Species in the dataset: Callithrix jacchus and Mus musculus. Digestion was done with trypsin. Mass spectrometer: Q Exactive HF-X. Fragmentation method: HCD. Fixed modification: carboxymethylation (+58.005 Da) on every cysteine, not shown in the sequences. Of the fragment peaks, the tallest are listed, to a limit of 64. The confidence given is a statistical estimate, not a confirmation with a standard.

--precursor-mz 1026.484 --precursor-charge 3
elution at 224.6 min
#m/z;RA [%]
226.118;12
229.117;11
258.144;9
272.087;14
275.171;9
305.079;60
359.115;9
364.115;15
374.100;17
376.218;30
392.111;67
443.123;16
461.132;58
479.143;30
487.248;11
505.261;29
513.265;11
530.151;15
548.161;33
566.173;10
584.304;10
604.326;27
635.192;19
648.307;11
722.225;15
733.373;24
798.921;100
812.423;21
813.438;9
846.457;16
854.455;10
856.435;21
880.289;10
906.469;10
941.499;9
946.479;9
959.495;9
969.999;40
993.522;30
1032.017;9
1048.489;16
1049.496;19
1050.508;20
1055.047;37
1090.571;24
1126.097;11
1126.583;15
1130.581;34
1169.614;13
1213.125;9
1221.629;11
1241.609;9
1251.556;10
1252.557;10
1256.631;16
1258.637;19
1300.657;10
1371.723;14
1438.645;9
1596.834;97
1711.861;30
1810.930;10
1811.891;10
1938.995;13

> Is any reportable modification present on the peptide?
Yes, namely acetylation on the N-terminus and oxidation on M1.

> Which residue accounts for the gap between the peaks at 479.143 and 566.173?
Observed 87.030, residue mass 87.032, matched to serine (S).

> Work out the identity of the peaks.
mz,ion
275.171,y2 +QK
376.218,y3 +T
505.261,y4 +E
604.326,y5 +V
733.373,y6 +E
846.457,y7 +I
993.522,y8 +F
1130.581,y9 +H
1258.637,y10 +Q
1371.723,y11 +L
1596.834,y13 +PQ
798.921,y13^2+
1711.861,y14 +D
856.435,y14^2+
1810.930,y15 +V
1938.995,y17 +GA
969.999,y17^2+
1055.047,y19^2+ +GL
1090.571,y20^2+ +A
1126.097,y21^2+ +A
1169.614,y22^2+ +S
1213.125,y23^2+ +S
1256.631,y24^2+ +S
305.079,b2 +[+42.0106]-M[+15.9949]D
392.111,b3 +S
479.143,b4 +S
566.173,b5 +S
258.144,y2-NH3
487.248,y4-H2O
1241.609,y10-NH3
374.100,b3-H2O
461.132,b4-H2O
548.161,b5-H2O
635.192,b6-H2O
722.225,b7-H2O
880.289,b9-H2O
364.115,a3
226.118,internal PQ
229.117,internal EV

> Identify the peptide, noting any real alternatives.
[+42.0106]-M[+15.9949]DSSSSSSAAGLGAVDPQLQHFIEVETQK
Certainty: 99%

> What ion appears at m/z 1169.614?
You are looking at y22^2+ at m/z 1169.614, which corresponds to the last 22 residues (SAAGLGAVDPQLQHFIEVETQK), charge 2+.

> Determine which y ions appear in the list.
y2, y3, y4, y5, y6, y7, y8, y9, y10, y11, y13, y14, y15, y17, y19, y20, y21, y22, y23 and y24.

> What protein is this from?
Mitochondrial import inner membrane translocase subunit (TIMM8A, U3D825, Callithrix jacchus), residues 1 to 29.

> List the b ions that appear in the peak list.
b2, b3, b4 and b5.